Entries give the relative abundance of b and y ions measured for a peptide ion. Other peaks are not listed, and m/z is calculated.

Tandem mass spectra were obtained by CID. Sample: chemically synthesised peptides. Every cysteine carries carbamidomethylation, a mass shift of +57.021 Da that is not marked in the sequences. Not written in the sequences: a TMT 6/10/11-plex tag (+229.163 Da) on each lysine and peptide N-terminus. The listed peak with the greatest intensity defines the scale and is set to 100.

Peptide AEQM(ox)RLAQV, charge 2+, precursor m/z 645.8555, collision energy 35
246.1448 3 (y2)
301.2073 14 (b1)
430.2499 40 (b2)
431.2261 20 (b5^2)
487.7682 12 (b6^2)
523.2867 22 (b7^2)
558.3085 18 (b3)
586.3671 11 (y5)
587.3160 100 (b8^2)
705.3439 8 (b4)
733.4025 5 (y6)
861.4450 32 (b5)
990.5037 14 (y8)
1045.5662 12 (b7)

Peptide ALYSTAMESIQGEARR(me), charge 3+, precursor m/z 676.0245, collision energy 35
189.1346 2 (y1)
208.6400 10 (y3^2)
273.1613 8 (y4^2)
301.2073 20 (b1)
345.2357 6 (y2)
365.7014 20 (y6^2)
414.2914 25 (b2)
416.2728 12 (y3)
422.2434 9 (y7^2)
465.7594 43 (y8^2)
530.2807 11 (y9^2)
545.3154 8 (y4)
577.3547 24 (b3)
595.8010 16 (y10^2)
602.3369 49 (y5)
631.3195 37 (y11^2)
664.3867 93 (b4)
681.8433 4 (y12^2)
725.3594 22 (y13^2)
730.3954 16 (y6)
765.4344 31 (b5)
806.8911 32 (y14^2)
836.4716 69 (b6)
843.4796 16 (y7)
863.4330 62 (y15^2)
919.4694 100 (b15^2)
930.5115 8 (y8)
967.5120 23 (b7)
1059.5542 2 (y9)
1096.5546 26 (b8)
1183.5867 12 (b9)
1190.5946 2 (y10)
1261.6317 2 (y11)
1296.6707 2 (b10)
1424.7292 3 (b11)
1610.7933 5 (b13)
1612.7748 2 (y14)
1681.8304 2 (b14)

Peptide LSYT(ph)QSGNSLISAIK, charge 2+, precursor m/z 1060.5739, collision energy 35
343.2543 17 (b1)
376.2757 78 (y1)
430.2863 21 (b2)
480.8182 3 (y7^2)
489.3598 35 (y2)
537.8397 1 (y8^2)
560.3969 24 (y3)
566.3504 8 (y9^2)
593.3496 24 (b3)
609.8664 2 (y10^2)
647.4290 82 (y4)
760.5130 47 (y5)
764.4027 3 (y12^2)
774.3636 11 (b4)
845.9343 8 (y13^2)
873.5970 44 (y6)
889.4504 7 (y14^2)
902.4222 20 (b5)
960.6291 34 (y7)
989.4542 41 (b6)
1046.4757 15 (b7)
1074.6720 12 (y8)
1131.6935 46 (y9)
1160.5187 15 (b8)
1218.7255 54 (y10)
1247.5507 8 (b9)
1346.7841 100 (y11)
1360.6348 11 (b10)
1473.7188 26 (b11)
1527.7981 10 (y12)
1560.7509 4 (b12)
1631.7880 9 (b13)
1690.8615 5 (y13)
1744.8719 36 (b14)
1777.8934 8 (y14)

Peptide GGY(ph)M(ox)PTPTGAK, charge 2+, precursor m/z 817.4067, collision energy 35
287.1917 5 (b1)
344.2131 4 (b2)
376.2757 35 (y1)
402.2448 1 (y6^2)
447.3128 10 (y2)
504.3343 20 (y3)
587.2428 11 (b3)
605.3820 6 (y4)
702.4348 100 (y5)
734.2782 24 (b4)
803.4824 6 (y6)
831.3309 1 (b5)
900.5352 34 (y7)
932.3787 20 (b6)
1029.4314 3 (b7)
1047.5706 3 (y8)
1130.4791 5 (b8)
1187.5005 5 (b9)
1258.5376 16 (b10)
1290.6002 2 (y9)
1347.6217 3 (y10)

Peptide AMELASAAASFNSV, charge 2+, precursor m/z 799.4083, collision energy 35
301.2073 9 (b1)
319.1612 7 (y3)
432.2478 2 (b2)
466.2296 9 (y4)
553.2617 35 (y5)
561.2904 6 (b3)
624.2988 31 (y6)
674.3745 13 (b4)
695.3359 33 (y7)
745.4116 30 (b5)
766.3730 50 (y8)
832.4436 17 (b6)
853.4050 19 (y9)
903.4807 44 (b7)
924.4421 7 (y10)
974.5178 65 (b8)
1037.5262 6 (y11)
1045.5549 100 (b9)
1132.5870 33 (b10)
1279.6554 15 (b11)

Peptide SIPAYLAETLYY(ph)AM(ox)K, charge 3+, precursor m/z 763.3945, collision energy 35
262.1592 2 (y2^2)
376.2757 88 (y1)
430.2863 10 (b2)
500.7242 18 (y5^2)
523.3112 43 (y2)
527.3391 4 (b3)
557.2663 11 (y6^2)
594.3483 74 (y3)
598.3762 27 (b4)
607.7901 25 (y7^2)
672.3114 19 (y8^2)
707.8300 42 (y9^2)
837.3779 55 (y4)
845.9037 5 (y11^2)
874.5236 24 (b6)
881.4222 22 (y12^2)
929.9486 10 (y13^2)
945.5607 18 (b7)
1000.4412 100 (y5)
1074.6033 23 (b8)
1113.5253 7 (y6)
1175.6510 22 (b9)
1214.5730 2 (y7)
1288.7350 27 (b10)
1451.7983 2 (b11)

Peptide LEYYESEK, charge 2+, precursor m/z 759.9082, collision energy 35
343.2543 42 (b1)
361.2001 2 (y4^2)
376.2757 56 (y1)
472.2969 100 (b2)
505.3183 15 (y2)
592.3503 90 (y3)
635.3602 60 (b3)
721.3929 41 (y4)
798.4235 38 (b4)
884.4563 62 (y5)
927.4661 77 (b5)
1014.4982 14 (b6)
1047.5197 92 (y6)
1143.5408 38 (b7)
1176.5623 70 (y7)

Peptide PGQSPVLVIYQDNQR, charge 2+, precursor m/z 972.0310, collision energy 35
303.1775 2 (y2)
384.2444 10 (b2)
417.2205 58 (y3)
468.7303 3 (y7^2)
512.3030 43 (b3)
532.2474 6 (y4)
574.8066 2 (y9^2)
599.3350 45 (b4)
624.3408 2 (y10^2)
660.3060 9 (y5)
672.8671 4 (y11^2)
696.3878 3 (b5)
716.3832 3 (y12^2)
780.4125 2 (y13^2)
795.4562 43 (b6)
808.9232 2 (y14^2)
823.3693 41 (y6)
908.5403 76 (b7)
936.4534 46 (y7)
1007.6087 78 (b8)
1035.5217 32 (y8)
1120.6927 66 (b9)
1148.6058 33 (y9)
1247.6743 6 (y10)
1283.7561 23 (b10)
1344.7271 100 (y11)
1411.8147 13 (b11)
1431.7590 47 (y12)
1526.8416 60 (b12)
1559.8176 6 (y13)
1616.8391 11 (y14)
1640.8845 4 (b13)
1768.9431 17 (b14)

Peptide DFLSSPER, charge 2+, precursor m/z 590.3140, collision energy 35
175.1190 22 (y1)
244.6268 2 (y4^2)
304.1616 1 (y2)
345.1971 74 (b1)
401.2143 18 (y3)
488.2463 14 (y4)
492.2656 42 (b2)
575.2784 88 (y5)
605.3496 51 (b3)
688.3624 27 (y6)
692.3817 48 (b4)
779.4137 100 (b5)
835.4308 92 (y7)
876.4664 2 (b6)
1005.5090 92 (b7)

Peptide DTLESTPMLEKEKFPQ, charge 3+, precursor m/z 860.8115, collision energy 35
244.1292 3 (y2)
345.1971 37 (b1)
391.1976 7 (y3)
446.2448 17 (b2)
559.3289 23 (b3)
617.8817 63 (y6^2)
682.4030 17 (y7^2)
688.3715 60 (b4)
738.9449 30 (y8^2)
748.4555 47 (y4)
775.4035 37 (b5)
804.4652 10 (y9^2)
852.9916 20 (y10^2)
876.4512 40 (b6)
877.4981 30 (y5)
903.5154 23 (y11^2)
916.9894 77 (b12^2)
947.0314 100 (y12^2)
973.5040 3 (b7)
1011.5527 37 (y13^2)
1068.0947 40 (y14^2)
1095.6184 63 (b13^2)
1104.5444 20 (b8)
1118.6187 57 (y15^2)
1169.1526 57 (b14^2)
1217.6285 20 (b9)
1234.7560 13 (y6)
1346.6711 27 (b10)
1363.7986 10 (y7)
1476.8827 3 (y8)
1703.9290 3 (b11)
1704.9758 10 (y10)

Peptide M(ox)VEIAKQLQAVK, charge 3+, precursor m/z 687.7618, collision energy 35
376.2757 67 (y1)
546.3813 33 (y3)
605.3166 67 (b3)
636.9238 33 (y7^2)
637.8808 100 (b7^2)
672.4424 100 (y8^2)
728.9844 67 (y9^2)
758.4521 67 (b9^2)
787.5239 33 (y5)
793.9706 33 (b10^2)
843.0399 67 (y11^2)

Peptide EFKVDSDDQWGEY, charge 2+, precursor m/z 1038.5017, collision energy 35
359.2128 4 (b1)
506.2812 3 (b2)
554.2245 3 (y4)
582.8369 2 (b6^2)
640.3503 44 (b7^2)
682.2831 3 (y5)
697.8638 96 (b8^2)
761.8931 65 (b9^2)
797.3101 2 (y6)
854.9328 39 (b10^2)
863.5391 8 (b3)
883.4435 38 (b11^2)
947.9648 100 (b12^2)
962.6075 8 (b4)
999.3690 4 (y8)
1077.6345 46 (b5)
1164.6665 2 (b6)
1279.6935 14 (b7)
1394.7203 24 (b8)
1522.7789 6 (b9)
1570.7223 1 (y11)
1717.7906 2 (y12)

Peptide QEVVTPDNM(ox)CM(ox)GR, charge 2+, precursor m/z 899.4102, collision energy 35
358.2288 13 (b1)
487.2714 35 (b2)
539.2065 2 (y4)
586.3398 44 (b3)
685.4082 61 (b4)
686.2419 12 (y5)
786.4559 74 (b5)
800.2848 76 (y6)
883.5087 1 (b6)
915.3117 1 (y7)
998.5356 100 (b7)
1012.3645 34 (y8)
1112.5785 3 (b8)
1113.4122 34 (y9)
1212.4806 21 (y10)
1259.6139 2 (b9)
1311.5490 13 (y11)
1419.6445 1 (b10)
1440.5916 8 (y12)
1623.7014 1 (b12)

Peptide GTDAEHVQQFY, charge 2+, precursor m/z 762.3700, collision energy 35
329.1496 6 (y2)
420.7061 20 (b6^2)
457.2082 4 (y3)
470.2403 14 (b7^2)
475.7220 3 (y7^2)
503.2663 21 (b3)
534.2696 37 (b8^2)
568.7540 5 (y9^2)
574.3034 5 (b4)
585.2667 11 (y4)
598.2989 94 (b9^2)
619.2778 3 (y10^2)
671.8331 100 (b10^2)
684.3351 4 (y5)
703.3460 20 (b5)
821.3940 8 (y6)
840.4049 27 (b6)
939.4733 50 (b7)
950.4366 2 (y7)
1021.4738 8 (y8)
1067.5319 27 (b8)
1195.5905 1 (b9)